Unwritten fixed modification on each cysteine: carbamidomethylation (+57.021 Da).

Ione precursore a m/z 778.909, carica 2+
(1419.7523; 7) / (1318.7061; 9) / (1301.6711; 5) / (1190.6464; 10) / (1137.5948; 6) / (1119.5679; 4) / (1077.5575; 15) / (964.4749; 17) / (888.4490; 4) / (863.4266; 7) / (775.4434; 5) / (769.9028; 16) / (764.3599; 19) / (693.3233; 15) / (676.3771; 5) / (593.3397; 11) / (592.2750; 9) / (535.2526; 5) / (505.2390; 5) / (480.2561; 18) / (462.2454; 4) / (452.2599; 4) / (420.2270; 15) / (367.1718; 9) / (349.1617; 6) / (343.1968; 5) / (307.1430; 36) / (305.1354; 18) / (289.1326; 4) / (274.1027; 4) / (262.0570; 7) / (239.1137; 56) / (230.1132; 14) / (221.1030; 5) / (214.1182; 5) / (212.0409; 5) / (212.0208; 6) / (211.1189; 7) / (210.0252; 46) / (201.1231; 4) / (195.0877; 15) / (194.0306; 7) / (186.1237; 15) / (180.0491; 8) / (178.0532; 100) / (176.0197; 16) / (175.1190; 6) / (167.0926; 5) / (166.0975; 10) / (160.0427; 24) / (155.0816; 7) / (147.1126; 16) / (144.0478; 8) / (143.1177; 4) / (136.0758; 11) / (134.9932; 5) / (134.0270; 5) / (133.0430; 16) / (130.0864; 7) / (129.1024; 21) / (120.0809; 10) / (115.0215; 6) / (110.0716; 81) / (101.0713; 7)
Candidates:
1) HTQIITVATGDLCK - near certain, 99%
Elemental formula: C66H113N19O22S
Theoretical neutral mass: 1555.8028 Da
Bond coverage: 13 of 13
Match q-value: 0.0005
Order not shown by the fragments: none
Annotation:
(1419.7523; 7) y13 / (1318.7061; 9) y12 / (1301.6711; 5) y12-NH3 / (1190.6464; 10) y11 / (1137.5948; 6) b11 / (1119.5679; 4) b11-H2O / (1077.5575; 15) y10 / (964.4749; 17) y9 / (888.4490; 4) unknown / (863.4266; 7) y8 / (775.4434; 5) b7-H2O / (769.9028; 16) parent-H2O^2 / (764.3599; 19) y7 / (693.3233; 15) y6 / (676.3771; 5) b6-H2O / (593.3397; 11) b5 / (592.2750; 9) y5 / (535.2526; 5) y4 / (505.2390; 5) unknown / (480.2561; 18) b4 / (462.2454; 4) b4-H2O / (452.2599; 4) a4 / (420.2270; 15) y3 / (367.1718; 9) b3 / (349.1617; 6) b3-H2O / (343.1968; 5) internal TQI / (307.1430; 36) y2 / (305.1354; 18) unknown / (289.1326; 4) y2-H2O / (274.1027; 4) internal TGD / (262.0570; 7) unknown / (239.1137; 56) b2 / (230.1132; 14) internal TQ / (221.1030; 5) b2-H2O / (214.1182; 5) unknown / (212.0409; 5) unknown / (212.0208; 6) unknown / (211.1189; 7) a2 / (210.0252; 46) unknown / (201.1231; 4) internal TV / (195.0877; 15) unknown / (194.0306; 7) unknown / (186.1237; 15) unknown / (180.0491; 8) unknown / (178.0532; 100) unknown / (176.0197; 16) unknown / (175.1190; 6) unknown / (167.0926; 5) unknown / (166.0975; 10) unknown / (160.0427; 24) unknown / (155.0816; 7) unknown / (147.1126; 16) y1 / (144.0478; 8) unknown / (143.1177; 4) unknown / (136.0758; 11) unknown / (134.9932; 5) unknown / (134.0270; 5) unknown / (133.0430; 16) imm. C(cam) / (130.0864; 7) y1-NH3 / (129.1024; 21) y1-H2O / (120.0809; 10) unknown / (115.0215; 6) unknown / (110.0716; 81) imm. H / (101.0713; 7) imm. Q

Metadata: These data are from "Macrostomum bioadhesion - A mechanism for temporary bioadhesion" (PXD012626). The sample was taken from Macrostomum lignano. Sample conditions: strain: DV1; material: adhesive footprints. Proteins were subjected to digestion with trypsin. Instrument: Q Exactive (fragmentation by HCD).